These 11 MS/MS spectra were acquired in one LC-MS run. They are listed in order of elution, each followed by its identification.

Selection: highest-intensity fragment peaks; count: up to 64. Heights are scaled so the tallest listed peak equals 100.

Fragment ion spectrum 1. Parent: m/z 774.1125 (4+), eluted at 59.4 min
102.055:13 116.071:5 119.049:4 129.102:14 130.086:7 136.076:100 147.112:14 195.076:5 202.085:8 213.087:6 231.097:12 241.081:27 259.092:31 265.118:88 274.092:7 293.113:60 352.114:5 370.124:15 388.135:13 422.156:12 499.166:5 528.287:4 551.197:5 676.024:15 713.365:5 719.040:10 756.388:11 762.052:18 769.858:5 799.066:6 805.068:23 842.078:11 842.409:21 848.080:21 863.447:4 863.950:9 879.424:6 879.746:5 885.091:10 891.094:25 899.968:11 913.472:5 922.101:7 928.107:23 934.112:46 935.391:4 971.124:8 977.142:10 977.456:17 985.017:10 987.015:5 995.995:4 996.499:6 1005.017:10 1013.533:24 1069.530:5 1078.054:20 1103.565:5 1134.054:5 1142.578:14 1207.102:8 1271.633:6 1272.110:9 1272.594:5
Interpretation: YEEEEEEEGGLSTQQC(+57.02)RTRHPISSLK selected as M+1
Confidence: probable, 90%
Explained peaks: y1 (147.112), y15++ (899.968), y17++ (985.017), y18++ (1013.533), y18+++ (676.024), y19++ (1078.054), y19+++ (719.040), y20++ (1142.578), y20+++ (762.052), y21++ (1207.102), y21+++ (805.068), y22+++ (848.080), y23+++ (891.094), y24+++ (934.112), b2 (293.113), b3 (422.156), b4 (551.197), y1-H2O (129.102), y1-NH3 (130.086), y18-NH3++ (1005.017), y19-NH3++ (1069.530), y20-NH3++ (1134.054), a2 (265.118), int EE-CO (231.097), int EE-H2O (241.081), int EE (259.092), int EEE-H2O (370.124), int EEE (388.135), imm. E (102.055), imm. Y (136.076)

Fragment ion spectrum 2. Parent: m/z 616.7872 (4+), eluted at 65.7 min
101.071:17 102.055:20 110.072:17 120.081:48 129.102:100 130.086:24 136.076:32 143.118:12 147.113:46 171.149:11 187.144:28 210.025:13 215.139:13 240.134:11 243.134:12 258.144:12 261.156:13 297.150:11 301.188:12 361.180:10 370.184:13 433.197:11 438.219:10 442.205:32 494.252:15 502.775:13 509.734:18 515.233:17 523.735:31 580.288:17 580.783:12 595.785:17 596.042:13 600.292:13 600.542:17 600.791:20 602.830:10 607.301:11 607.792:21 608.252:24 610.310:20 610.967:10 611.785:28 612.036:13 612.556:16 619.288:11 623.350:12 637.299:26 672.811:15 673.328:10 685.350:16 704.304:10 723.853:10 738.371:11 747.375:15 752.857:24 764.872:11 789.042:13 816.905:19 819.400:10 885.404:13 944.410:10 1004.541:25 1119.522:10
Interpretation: RSGHTQTDYINASFM(+15.99)DGYKQK selected as M+1
Confidence: secure, 98%
Explained peaks: y1 (147.113), y5 (623.350), y6 (738.371), y7 (885.404), y9 (1119.522), y10++ (595.785), b4 (438.219), b8++ (442.205), b9++ (523.735), b10++ (580.288), b11++ (637.299), b12++ (672.811), y1-H2O (129.102), y1-NH3 (130.086), y2-NH3 (258.144), y6-NH3++ (361.180), b8-H2O++ (433.197), b9-NH3++ (515.233), parent-CH4SO++++ (600.542), parent-H2O++++ (612.036), imm. Q (101.071), imm. H (110.072), imm. F (120.081), imm. Y (136.076), parent-CH4SO++++ isotope (600.791)

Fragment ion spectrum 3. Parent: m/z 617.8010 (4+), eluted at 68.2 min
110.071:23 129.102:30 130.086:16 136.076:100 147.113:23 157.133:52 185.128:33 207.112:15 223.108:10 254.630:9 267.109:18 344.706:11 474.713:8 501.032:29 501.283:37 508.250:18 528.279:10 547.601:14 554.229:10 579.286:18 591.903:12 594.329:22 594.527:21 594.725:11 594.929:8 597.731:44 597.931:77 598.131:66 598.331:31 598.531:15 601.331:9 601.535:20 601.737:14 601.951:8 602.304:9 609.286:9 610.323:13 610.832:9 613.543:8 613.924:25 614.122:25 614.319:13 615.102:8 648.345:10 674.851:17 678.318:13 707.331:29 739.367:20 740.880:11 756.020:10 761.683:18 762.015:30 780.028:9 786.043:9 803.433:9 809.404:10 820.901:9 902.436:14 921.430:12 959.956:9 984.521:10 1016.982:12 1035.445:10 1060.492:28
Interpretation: LAYSNDGEHWTVYQDEKQRK selected as M+1
Confidence: probable, 90%
Explained peaks: y1 (147.113), y5++ (344.706), y6 (803.433), y11++ (740.880), y12++ (809.404), y14++ (902.436), y15++ (959.956), y16++ (1016.982), y16+++ (678.318), y17++ (1060.492), y17+++ (707.331), y18+++ (761.683), b2 (185.128), y1-H2O (129.102), y1-NH3 (130.086), a2 (157.133), imm. H (110.071), imm. Y (136.076), y18+++ isotope (762.015)

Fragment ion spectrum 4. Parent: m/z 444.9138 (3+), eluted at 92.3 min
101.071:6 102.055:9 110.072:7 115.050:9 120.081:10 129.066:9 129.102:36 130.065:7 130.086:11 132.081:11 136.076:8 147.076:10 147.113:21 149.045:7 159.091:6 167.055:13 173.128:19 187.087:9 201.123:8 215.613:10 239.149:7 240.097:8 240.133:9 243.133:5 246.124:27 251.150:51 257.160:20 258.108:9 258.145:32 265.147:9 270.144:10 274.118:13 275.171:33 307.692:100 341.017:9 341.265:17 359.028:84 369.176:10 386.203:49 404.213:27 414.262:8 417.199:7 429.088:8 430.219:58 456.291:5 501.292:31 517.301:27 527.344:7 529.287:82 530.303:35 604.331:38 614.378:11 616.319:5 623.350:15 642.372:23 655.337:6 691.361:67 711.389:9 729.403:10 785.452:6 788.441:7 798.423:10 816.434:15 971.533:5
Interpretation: SWRVISSIEQK
Confidence: secure, 99%
Explained peaks: y1 (147.113), y2 (275.171), y3 (404.213), y4 (517.301), y5 (604.331), y6 (691.361), y10++ (623.350), b2 (274.118), b3 (430.219), b3++ (215.613), b4 (529.287), b4++ (265.147), b5 (642.372), b6 (729.403), b7 (816.434), y1-H2O (129.102), y1-NH3 (130.086), y2-H2O (257.160), y2-NH3 (258.145), y3-H2O (386.203), b6-H2O (711.389), b7-H2O (798.423), a2 (246.124), a4 (501.292), a5 (614.378), a7 (788.441), int IS-CO (173.128), int IS (201.123), int EQ-H2O (240.097), int IE (243.133), int EQ (258.108), int SSIE (417.199), int RVIS (456.291), imm. Q (101.071), imm. E (102.055), imm. W (159.091)

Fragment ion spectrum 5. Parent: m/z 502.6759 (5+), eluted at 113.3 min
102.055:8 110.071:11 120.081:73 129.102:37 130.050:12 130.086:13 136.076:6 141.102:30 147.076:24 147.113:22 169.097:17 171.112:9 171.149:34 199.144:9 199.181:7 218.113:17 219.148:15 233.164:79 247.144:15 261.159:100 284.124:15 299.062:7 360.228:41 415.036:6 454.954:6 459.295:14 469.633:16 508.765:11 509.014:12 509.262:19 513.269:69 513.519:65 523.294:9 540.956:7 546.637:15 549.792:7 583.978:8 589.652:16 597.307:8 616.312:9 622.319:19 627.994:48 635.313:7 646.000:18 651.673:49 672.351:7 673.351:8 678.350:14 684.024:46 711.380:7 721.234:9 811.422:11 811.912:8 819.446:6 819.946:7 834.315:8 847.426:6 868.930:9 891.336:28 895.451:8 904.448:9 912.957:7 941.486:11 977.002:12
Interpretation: LFVVPADEAQARIPYARVNHNK selected as M+1
Confidence: probable, 90%
Explained peaks: y1 (147.113), y9++ (549.792), y14++ (819.446), y14+++ (546.637), y15+++ (589.652), y16++ (941.486), y16+++ (627.994), y17++ (977.002), y17+++ (651.673), y18+++ (684.024), b2 (261.159), b3 (360.228), b4 (459.295), y1-H2O (129.102), y1-NH3 (130.086), a2 (233.164), int PA-CO (141.102), int PA (169.097), int VV-CO (171.149), int VV (199.144), int FV-CO (219.148), int FV (247.144), int PAD (284.124), imm. E (102.055), imm. H (110.071), imm. F (120.081), imm. Y (136.076), y14++ isotope (819.946)

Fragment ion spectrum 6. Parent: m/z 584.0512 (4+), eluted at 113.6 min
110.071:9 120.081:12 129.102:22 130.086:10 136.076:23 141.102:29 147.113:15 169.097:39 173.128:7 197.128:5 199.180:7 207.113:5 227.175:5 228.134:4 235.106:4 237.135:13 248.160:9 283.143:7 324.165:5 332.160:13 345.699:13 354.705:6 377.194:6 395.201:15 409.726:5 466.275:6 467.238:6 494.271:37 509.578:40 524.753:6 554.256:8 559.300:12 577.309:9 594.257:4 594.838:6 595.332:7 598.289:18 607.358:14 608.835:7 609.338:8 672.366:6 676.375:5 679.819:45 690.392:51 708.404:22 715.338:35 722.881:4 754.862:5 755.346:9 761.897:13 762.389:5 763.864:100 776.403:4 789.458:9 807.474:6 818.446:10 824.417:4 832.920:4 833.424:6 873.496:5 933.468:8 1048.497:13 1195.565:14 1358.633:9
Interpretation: VHSAVITVPAYFN(+0.98)DSQRQATK
Confidence: secure, 99%
Explained peaks: y1 (147.113), y2 (248.160), y7 (818.446), y7++ (409.726), y8 (933.468), y8++ (467.238), y9 (1048.497), y9++ (524.753), y10 (1195.565), y10++ (598.289), y11 (1358.633), y11++ (679.819), y12++ (715.338), y13++ (763.864), y13+++ (509.578), b2 (237.135), b3 (324.165), b4 (395.201), b5 (494.271), b6 (607.358), b7 (708.404), b7++ (354.705), b8 (807.474), y1-H2O (129.102), y1-NH3 (130.086), y13-H2O++ (754.862), y13-NH3++ (755.346), b4-H2O (377.194), b7-H2O (690.392), b7-H2O++ (345.699), b8-H2O (789.458), a5 (466.275), int PA-CO (141.102), int PA (169.097), int VP (197.128), int AY-CO (207.113), int AY (235.106), int PAY (332.160), int PAYFN(+0.98) (594.257), imm. H (110.071), imm. F (120.081), imm. Y (136.076)

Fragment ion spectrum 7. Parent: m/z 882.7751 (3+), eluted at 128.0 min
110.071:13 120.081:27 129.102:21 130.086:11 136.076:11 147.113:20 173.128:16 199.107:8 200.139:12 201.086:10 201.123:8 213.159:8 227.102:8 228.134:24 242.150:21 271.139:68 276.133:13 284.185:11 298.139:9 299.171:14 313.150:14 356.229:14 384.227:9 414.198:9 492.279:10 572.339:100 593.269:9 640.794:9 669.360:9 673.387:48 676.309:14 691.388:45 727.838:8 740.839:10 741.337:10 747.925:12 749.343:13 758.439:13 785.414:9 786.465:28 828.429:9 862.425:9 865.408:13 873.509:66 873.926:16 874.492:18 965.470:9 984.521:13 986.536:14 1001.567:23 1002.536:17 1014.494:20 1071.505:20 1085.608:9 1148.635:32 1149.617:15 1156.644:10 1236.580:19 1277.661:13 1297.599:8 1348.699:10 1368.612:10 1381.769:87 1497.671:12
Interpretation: IN(+0.98)AERSRGEGPEAEFQSLTPSQIK selected as M+1
Confidence: probable, 90%
Explained peaks: y1 (147.113), y5 (572.339), y6 (673.387), y7 (786.465), y8 (873.509), y9 (1001.567), y10 (1148.635), y11 (1277.661), y12 (1348.699), b7 (828.429), b9 (1014.494), b10 (1071.505), b12 (1297.599), b14 (1497.671), b14++ (749.343), y1-H2O (129.102), y1-NH3 (130.086), y9-NH3 (984.521), y9-H2O++ (492.279), b12-NH3++ (640.794), b13-NH3++ (676.309), b14-NH3++ (740.839), a2 (201.123), int TP (199.107), int AE (201.086), int PE (227.102), int QI (242.150), int FQ (276.133), int PEA (298.139), int PSQ (313.150), int TPSQ (414.198), imm. F (120.081), b14-NH3++ isotope (741.337)

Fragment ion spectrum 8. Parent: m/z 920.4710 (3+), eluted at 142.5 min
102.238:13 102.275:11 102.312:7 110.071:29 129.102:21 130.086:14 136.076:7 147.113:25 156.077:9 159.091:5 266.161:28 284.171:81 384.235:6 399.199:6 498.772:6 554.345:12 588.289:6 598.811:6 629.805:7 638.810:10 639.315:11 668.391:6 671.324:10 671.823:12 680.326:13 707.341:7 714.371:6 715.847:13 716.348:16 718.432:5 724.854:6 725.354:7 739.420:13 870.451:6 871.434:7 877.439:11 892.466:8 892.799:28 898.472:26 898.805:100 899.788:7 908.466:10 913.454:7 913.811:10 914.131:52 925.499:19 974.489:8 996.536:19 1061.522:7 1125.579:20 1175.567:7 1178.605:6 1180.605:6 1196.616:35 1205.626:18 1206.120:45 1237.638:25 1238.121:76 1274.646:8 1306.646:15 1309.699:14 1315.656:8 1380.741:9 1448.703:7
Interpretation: VQRAVC(+57.02)M(+15.99)LSNTTAIAEAWARLDHK selected as M+2
Confidence: secure, 99%
Explained peaks: y1 (147.113), y2 (284.171), y3 (399.199), y6 (739.420), y7 (925.499), y8 (996.536), y8++ (498.772), y9 (1125.579), y10 (1196.616), y10++ (598.811), y11 (1309.699), y12 (1380.741), y16++ (892.466), b3 (384.235), b5 (554.345), b6 (714.371), b8 (974.489), b9 (1061.522), b10 (1175.567), b10++ (588.289), b11++ (638.810), b13 (1448.703), b13++ (724.854), y1-H2O (129.102), y1-NH3 (130.086), y2-H2O (266.161), y7-NH3 (908.466), y10-H2O (1178.605), b11-H2O++ (629.805), b12-H2O++ (680.326), b13-H2O++ (715.847), parent-CH4SO+++ (898.472), parent-NH3+++ (914.131), imm. H (110.071), imm. W (159.091), b11++ isotope (639.315), b13-H2O++ isotope (716.348), b13++ isotope (725.354), parent-CH4SO+++ isotope (898.805)

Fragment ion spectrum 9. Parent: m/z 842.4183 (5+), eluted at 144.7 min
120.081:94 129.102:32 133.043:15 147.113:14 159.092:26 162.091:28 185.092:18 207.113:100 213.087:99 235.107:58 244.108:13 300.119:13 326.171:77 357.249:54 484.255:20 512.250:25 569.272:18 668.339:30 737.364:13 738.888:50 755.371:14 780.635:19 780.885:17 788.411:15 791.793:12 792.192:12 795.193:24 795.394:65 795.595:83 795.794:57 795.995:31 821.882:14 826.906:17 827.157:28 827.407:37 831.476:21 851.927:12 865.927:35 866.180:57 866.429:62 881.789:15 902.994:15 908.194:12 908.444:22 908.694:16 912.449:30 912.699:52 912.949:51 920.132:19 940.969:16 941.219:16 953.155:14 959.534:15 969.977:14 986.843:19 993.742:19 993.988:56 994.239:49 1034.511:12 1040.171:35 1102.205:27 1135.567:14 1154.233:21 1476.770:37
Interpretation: FSPDLWGVSVC(+57.02)TVDGQRHSTGDTKVPFC(+57.02)LQSC(+57.02)VKPLK selected as M+2
Confidence: probable, 90%
Explained peaks: y1 (147.113), y3 (357.249), y7 (831.476), y8 (959.534), y12 (1476.770), y12++ (738.888), y15++ (902.994), y23+++ (881.789), y24+++ (920.132), y25+++ (953.155), y26+++ (986.843), y27+++ (1040.171), y29+++ (1102.205), y31+++ (1154.233), y35^5 (795.193), b2 (235.107), y1-H2O (129.102), a2 (207.113), int SPD (300.119), int PDL (326.171), int PDLW (512.250), int PDLWG (569.272), int PDLWGV (668.339), imm. F (120.081), imm. C(cam) (133.043), imm. W (159.092), y35^5 isotope (795.394), y35^5 2nd isotope (795.595), y35^5 3rd isotope (795.794)

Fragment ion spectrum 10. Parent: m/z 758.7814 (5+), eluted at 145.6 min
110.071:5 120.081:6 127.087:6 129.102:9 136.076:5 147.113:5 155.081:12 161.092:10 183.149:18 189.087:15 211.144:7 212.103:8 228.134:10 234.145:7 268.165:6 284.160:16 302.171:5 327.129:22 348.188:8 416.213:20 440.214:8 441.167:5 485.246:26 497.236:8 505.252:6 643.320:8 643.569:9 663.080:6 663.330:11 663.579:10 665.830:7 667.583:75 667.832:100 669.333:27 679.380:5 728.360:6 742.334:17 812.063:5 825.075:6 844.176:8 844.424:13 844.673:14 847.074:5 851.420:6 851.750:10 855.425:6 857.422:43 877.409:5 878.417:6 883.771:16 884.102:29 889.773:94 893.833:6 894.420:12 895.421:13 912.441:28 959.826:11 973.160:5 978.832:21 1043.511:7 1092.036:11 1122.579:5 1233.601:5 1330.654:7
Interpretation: TSLNPNDLGPLPPGWEERIHLDGRTFYIDHNSK selected as M+1
Confidence: probable, 90%
Explained peaks: y1 (147.113), y2 (234.145), y3 (348.188), y4 (485.246), y11++ (669.333), y20+++ (825.075), y21+++ (857.422), y22+++ (889.773), y24+++ (959.826), y25+++ (978.832), b2 (189.087), b3 (302.171), b4 (416.213), b7 (742.334), b8 (855.425), b9 (912.441), b11 (1122.579), y1-H2O (129.102), b3-H2O (284.160), b9-NH3 (895.421), a2 (161.092), int GP-CO (127.087), int GP (155.081), int PL-CO (183.149), int PL (211.144), int NP (212.103), int LN (228.134), int LGP (268.165), int PND (327.129), int PNDL (440.214), int PNDLG (497.236), imm. H (110.071), imm. F (120.081), imm. Y (136.076)

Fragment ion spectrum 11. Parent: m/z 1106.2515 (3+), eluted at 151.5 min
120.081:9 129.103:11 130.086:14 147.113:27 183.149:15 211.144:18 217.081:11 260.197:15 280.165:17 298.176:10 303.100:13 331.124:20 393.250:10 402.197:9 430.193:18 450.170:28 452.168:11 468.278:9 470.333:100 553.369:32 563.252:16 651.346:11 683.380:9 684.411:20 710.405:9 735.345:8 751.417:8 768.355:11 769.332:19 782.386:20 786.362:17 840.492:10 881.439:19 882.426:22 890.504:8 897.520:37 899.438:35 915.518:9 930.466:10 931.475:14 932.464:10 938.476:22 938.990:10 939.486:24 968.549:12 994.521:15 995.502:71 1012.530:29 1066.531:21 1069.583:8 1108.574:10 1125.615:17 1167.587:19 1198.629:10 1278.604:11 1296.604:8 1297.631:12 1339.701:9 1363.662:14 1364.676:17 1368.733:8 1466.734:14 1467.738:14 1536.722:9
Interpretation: SENVQDLLLLDVTPLSLGIETAGGVMT(+79.97)PLIK
Confidence: secure, 99%
Explained peaks: y1 (147.113), y2 (260.197), y4 (470.333), y5 (651.346), y6 (782.386), y8 (938.476), y9 (995.502), y10 (1066.531), y11 (1167.587), y14 (1466.734), y18++ (938.990), b2 (217.081), b3 (331.124), b4 (430.193), b7 (786.362), b8 (899.438), b9 (1012.530), b10 (1125.615), b12 (1339.701), y1-H2O (129.103), y1-NH3 (130.086), y5-H3PO4 (553.369), y6-H3PO4 (684.411), y8-H3PO4 (840.492), y9-H3PO4 (897.520), y10-H3PO4 (968.549), y12-H2O (1278.604), b7-H2O (768.355), b7-NH3 (769.332), b8-H2O (881.439), b8-NH3 (882.426), b9-H2O (994.521), a4 (402.197), int PL-CO (183.149), int PL (211.144), int VTP-H2O (280.165), int VTP (298.176), int PLSLG (468.278), y8 isotope (939.486), y14 isotope (1467.738)

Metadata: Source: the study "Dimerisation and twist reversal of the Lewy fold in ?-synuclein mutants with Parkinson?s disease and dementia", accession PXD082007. The origin of the sample is Homo sapiens. Conditions of this sample: material: brain; extract: sarkosyl-insoluble fraction; clinical group: Parkinson's disease; method: label-free LC-MS/MS, Q Exactive Plus. The sample was digested using trypsin. Fragmentation = HCD.